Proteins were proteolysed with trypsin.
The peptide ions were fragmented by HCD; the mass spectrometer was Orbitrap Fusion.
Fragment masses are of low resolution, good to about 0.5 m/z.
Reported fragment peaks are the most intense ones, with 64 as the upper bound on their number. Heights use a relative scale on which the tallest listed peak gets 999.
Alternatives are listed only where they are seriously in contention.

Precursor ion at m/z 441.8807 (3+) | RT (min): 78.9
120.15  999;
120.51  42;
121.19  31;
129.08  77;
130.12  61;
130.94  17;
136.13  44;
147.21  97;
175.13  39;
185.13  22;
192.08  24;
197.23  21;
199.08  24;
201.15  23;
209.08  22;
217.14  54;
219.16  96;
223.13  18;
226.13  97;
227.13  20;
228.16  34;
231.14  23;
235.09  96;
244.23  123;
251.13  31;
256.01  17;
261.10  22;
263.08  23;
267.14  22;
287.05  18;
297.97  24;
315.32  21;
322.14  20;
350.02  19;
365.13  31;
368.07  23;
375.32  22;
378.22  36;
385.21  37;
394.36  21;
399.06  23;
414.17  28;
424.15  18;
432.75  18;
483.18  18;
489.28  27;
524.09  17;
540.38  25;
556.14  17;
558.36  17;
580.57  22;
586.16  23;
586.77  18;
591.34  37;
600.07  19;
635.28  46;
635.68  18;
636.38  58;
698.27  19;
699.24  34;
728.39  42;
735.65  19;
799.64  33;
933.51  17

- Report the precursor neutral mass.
  Subtract 1.00728 from the m/z and multiply the result by 3: 1322.620 Da.

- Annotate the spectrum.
  y1: 147.21
y2: 244.23
y3: 315.32
y5: 591.34
y6: 728.39
y7: 799.64
b2: 263.08
b3: 378.22
y2-H2O: 226.13
a2: 235.09
imm(F): 120.15
imm(Y): 136.13

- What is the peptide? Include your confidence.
  FDDFAHLYAPK
Estimated confidence: 99%
Lower-ranked matches: none

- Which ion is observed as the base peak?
  mz=120.15; ion=imm(F); description=the immonium ion of phenylalanine

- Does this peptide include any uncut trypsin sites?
  None present.

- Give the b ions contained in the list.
  b2 and b3.